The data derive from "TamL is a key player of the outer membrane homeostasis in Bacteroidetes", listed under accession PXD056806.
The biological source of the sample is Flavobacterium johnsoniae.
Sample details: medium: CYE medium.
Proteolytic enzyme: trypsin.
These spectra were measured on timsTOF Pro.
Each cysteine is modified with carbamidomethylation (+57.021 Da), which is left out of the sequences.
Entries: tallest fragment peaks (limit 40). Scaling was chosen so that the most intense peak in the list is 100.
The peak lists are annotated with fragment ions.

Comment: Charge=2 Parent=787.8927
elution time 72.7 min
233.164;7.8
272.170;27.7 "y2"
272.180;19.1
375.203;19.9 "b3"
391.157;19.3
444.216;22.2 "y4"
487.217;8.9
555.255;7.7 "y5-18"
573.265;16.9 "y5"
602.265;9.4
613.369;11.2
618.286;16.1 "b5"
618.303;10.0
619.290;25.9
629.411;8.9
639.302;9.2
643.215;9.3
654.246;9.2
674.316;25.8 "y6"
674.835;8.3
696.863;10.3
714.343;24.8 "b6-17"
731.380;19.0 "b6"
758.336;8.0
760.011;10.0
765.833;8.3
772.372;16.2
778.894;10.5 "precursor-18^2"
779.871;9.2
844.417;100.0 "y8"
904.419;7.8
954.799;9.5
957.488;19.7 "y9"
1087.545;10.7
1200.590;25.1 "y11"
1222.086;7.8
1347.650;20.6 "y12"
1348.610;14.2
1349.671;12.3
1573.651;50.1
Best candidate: NLFNEIGLTEGDPR
Probability: 99%
PTMs: none | Calculated monoisotopic mass: 1573.7736 Da | Mass error: -1.8 ppm | Matched intensity: 52% | Backbone bonds with an ion: 8 of 13 | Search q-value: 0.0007 | Termini: one end was not made by the enzyme